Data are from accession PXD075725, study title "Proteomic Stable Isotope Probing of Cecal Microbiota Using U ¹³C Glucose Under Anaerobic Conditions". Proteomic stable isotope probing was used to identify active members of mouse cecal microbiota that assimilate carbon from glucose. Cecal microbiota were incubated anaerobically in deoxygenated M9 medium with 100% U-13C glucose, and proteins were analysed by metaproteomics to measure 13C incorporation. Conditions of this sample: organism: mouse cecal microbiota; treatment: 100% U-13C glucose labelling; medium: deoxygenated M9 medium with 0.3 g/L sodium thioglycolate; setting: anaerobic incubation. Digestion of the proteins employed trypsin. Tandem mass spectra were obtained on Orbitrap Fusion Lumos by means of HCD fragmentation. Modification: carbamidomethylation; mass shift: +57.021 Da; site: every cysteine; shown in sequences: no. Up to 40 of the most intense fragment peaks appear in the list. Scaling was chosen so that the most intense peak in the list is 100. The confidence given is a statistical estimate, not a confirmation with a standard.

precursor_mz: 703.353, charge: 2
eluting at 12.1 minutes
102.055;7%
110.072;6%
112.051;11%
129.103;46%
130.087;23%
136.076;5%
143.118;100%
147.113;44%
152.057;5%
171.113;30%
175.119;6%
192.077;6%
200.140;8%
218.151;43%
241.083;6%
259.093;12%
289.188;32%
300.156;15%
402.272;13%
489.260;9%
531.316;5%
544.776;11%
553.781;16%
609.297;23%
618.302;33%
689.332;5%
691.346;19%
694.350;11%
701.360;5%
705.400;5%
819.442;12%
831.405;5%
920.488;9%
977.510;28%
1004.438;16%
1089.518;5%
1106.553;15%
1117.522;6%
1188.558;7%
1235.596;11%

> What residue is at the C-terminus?
Lysine, K.

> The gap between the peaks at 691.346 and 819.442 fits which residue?
Delta = 128.096; match: lysine (K) (residue mass 128.095).

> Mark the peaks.
147.113 = y1 +K; 218.151 = y2 +A; 289.188 = y3 +A; 402.272 = y4 +I; 531.316 = y5 +E; 691.346 = y6 +C; 819.442 = y7 +K; 920.488 = y8 +T; 977.510 = y9 +G; 489.260 = y9 2+; 1106.553 = y10 +E; 553.781 = y10 2+; 1235.596 = y11 +E; 618.302 = y11 2+; 171.113 = b2 +GI; 300.156 = b3 +E; 1004.438 = b9; 1117.522 = b10 +I; 1188.558 = b11 +A; 129.103 = y1-H2O; 130.087 = y1-NH3; 200.140 = y2-H2O; 1089.518 = y10-NH3; 544.776 = y10-H2O 2+; 609.297 = y11-H2O 2+; 143.118 = a2; 694.350 = precursor-H2O 2+; 241.083 = internal-EE-H2O; 259.093 = internal-EE; 102.055 = imm. E

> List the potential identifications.
GIEEGTKCEIAAK (confidence 99%)

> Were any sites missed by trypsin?
Total missed: 1 (after K7).